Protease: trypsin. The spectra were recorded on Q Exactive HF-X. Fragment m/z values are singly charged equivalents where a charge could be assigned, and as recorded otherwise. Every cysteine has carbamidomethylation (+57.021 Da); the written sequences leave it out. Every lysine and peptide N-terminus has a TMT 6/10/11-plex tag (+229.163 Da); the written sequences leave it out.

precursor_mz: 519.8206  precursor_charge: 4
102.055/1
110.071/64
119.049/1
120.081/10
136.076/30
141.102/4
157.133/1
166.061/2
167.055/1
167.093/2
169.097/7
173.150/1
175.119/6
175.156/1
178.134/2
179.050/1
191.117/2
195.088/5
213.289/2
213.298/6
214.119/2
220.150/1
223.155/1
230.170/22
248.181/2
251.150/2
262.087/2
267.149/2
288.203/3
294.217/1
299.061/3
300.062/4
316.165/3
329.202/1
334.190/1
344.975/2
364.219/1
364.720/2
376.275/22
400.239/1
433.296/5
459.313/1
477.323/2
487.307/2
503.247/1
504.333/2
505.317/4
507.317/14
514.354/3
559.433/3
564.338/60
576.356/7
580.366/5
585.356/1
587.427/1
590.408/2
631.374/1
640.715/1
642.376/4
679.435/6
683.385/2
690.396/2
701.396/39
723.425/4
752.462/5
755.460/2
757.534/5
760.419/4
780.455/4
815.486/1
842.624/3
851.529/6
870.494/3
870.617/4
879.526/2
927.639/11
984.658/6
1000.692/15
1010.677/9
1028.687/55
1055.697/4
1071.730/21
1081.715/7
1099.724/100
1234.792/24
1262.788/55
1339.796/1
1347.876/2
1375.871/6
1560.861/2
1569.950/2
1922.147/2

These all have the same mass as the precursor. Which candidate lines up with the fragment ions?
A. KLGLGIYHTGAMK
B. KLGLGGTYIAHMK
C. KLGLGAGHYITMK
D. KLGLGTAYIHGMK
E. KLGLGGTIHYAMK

Candidate D: KLGLGTAYIHGMK. Series b and y, matched ions: 8 for A, 9 for B, 9 for C, 14 for D and 9 for E.

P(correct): 0.99
Peaks accounted for: 376.275 -> y1, 507.317 -> y2, 564.338 -> y3, 701.396 -> y4, 587.427 -> b1, 294.217 -> b1^2+, 757.534 -> b3, 870.617 -> b4, 927.639 -> b5, 1028.687 -> b6, 1099.724 -> b7, 1262.788 -> b8, 1375.871 -> b9, 1569.950 -> b11, 683.385 -> y4-H2O, 1010.677 -> b6-H2O, 1081.715 -> b7-H2O, 679.435 -> b9-H2O^2+, 559.433 -> a1, 842.624 -> a4, 1000.692 -> a6, 1071.730 -> a7, 1234.792 -> a8, 1347.876 -> a9, 167.093 -> HG-CO internal, 195.088 -> HG internal, 223.155 -> IH-CO internal, 251.150 -> IH internal, 110.071 -> immonium H, 136.076 -> immonium Y, 230.170 -> cleaved tag